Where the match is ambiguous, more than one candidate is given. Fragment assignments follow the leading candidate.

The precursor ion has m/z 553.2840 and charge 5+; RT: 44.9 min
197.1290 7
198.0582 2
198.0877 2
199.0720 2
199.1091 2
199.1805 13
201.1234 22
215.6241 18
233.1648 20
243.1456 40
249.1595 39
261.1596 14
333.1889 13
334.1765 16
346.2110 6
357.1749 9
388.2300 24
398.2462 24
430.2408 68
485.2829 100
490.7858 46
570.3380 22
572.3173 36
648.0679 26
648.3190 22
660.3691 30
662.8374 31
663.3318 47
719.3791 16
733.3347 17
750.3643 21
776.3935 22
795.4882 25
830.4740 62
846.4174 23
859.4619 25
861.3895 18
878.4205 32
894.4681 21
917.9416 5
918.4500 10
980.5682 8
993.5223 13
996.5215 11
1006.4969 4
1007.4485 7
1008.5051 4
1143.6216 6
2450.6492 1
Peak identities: y3 +ASR 333.1889 | y4 +P 430.2408 | y4^2 215.6241 | y9 859.4619 | y10 +H 996.5215 | y14^2 662.8374 | y15^2 +L 719.3791 | b12^2 663.3318 | internal VQE 357.1749
Proposed peptide: HKPGAVQETTFELGGDVHSGTALPASR
ID confidence: 60%
Not ruled out: none found
Observed mass: 2761.384 Da

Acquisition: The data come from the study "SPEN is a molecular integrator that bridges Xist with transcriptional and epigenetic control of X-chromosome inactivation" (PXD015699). Sample organism: Mus musculus. Sample details: material: nuclear extract; extract: GFP-trap immunoprecipitate. The proteins had been digested by trypsin. How were the spectra acquired? On Q Exactive HF-X, using HCD.